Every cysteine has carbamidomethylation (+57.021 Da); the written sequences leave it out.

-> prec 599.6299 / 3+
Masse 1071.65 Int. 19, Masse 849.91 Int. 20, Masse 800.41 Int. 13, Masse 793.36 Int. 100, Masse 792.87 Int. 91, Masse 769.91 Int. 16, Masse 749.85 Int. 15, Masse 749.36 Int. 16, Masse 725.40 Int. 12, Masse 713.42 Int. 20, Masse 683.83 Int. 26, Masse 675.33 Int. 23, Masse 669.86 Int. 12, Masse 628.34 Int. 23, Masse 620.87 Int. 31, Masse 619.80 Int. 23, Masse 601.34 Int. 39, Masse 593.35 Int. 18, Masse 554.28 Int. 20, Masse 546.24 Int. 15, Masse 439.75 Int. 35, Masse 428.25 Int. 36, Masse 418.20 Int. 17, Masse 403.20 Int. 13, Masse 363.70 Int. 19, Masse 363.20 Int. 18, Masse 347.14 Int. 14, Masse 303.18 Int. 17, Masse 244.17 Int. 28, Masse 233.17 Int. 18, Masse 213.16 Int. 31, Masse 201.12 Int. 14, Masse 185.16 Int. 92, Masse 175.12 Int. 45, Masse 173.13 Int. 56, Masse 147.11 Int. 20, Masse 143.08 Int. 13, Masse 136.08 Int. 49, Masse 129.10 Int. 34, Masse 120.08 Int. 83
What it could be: {"VISMQMGGDLGDVYRR": 0.99}
Formula: C75H125N23O24S2
Calculated mass: 1795.8709 Da
Precursor mass error: -1.7 ppm
Explained intensity: 47%
Cleavages seen: 7 of 15
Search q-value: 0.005
From protein: arginine kinase (AK, A0A4Y5WQE3)
Order not shown by the fragments: V1-I2, S3-M4, G7-D9, L10-D12, V13-R15
Annotated peaks: 136.08 Y immonium; 175.12 y(1); 185.16 a(2); 213.16 b(2); 347.14 internal-SMQ; 439.75 y(7)(2+); 554.28 y(10)(2+); 593.35 y(4); 619.80 y(11)(2+); 675.33 y(12)-NH3(2+); 683.83 y(12)(2+); 792.87 y(14)(2+); 793.36 y(14)(2+)+i

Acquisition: Proteolysis: trypsin. Instrument = Q Exactive HF.